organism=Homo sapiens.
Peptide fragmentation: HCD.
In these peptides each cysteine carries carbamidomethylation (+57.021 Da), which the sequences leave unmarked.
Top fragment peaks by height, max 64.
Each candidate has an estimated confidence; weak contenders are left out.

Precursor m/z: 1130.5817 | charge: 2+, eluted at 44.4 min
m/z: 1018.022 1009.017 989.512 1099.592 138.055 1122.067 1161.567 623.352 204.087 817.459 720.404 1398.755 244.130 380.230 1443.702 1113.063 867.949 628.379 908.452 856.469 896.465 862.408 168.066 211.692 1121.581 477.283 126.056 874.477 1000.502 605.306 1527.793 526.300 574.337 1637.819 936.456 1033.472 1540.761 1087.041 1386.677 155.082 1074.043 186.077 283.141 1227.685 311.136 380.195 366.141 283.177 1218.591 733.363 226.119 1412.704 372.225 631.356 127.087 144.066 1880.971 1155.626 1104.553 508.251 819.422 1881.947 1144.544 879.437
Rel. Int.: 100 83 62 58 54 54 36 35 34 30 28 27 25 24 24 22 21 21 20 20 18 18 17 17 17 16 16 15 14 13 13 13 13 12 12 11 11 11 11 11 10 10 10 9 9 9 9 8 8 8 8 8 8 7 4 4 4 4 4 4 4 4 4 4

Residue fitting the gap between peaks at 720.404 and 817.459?
Gap 97.055: proline (P), residue mass 97.053.

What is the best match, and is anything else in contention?
PQGPPQQEGNKPQGPPPPGKPQ
Conf.: 0.99

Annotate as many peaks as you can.
244.130 -> y2 | 372.225 -> y3 | 526.300 -> y5 | 623.352 -> y6 | 720.404 -> y7 | 817.459 -> y8 | 874.477 -> y9 | 1099.592 -> y11 | 1227.685 -> y12 | 1398.755 -> y14 | 1527.793 -> y15 | 1880.971 -> y18 | 989.512 -> y19 2+ | 1018.022 -> y20 2+ | 226.119 -> b2 | 283.141 -> b3 | 380.195 -> b4 | 605.306 -> b6 | 733.363 -> b7 | 862.408 -> b8 | 1033.472 -> b10 | 1161.567 -> b11 | 1386.677 -> b13 | 1443.702 -> b14 | 1540.761 -> b15 | 1637.819 -> b16 | 1009.017 -> b20 2+ | 819.422 -> y16-H2O 2+ | 1144.544 -> b11-NH3 | 936.456 -> b19-NH3 2+ | 1000.502 -> b20-NH3 2+ | 1121.581 -> parent-H2O 2+ | 1122.067 -> parent-NH3 2+ | 127.087 -> GP-CO internal | 155.082 -> GP internal | 283.177 -> PGK internal | 380.230 -> PPGK internal | 477.283 -> PPPGK internal | 574.337 -> PPPPGK internal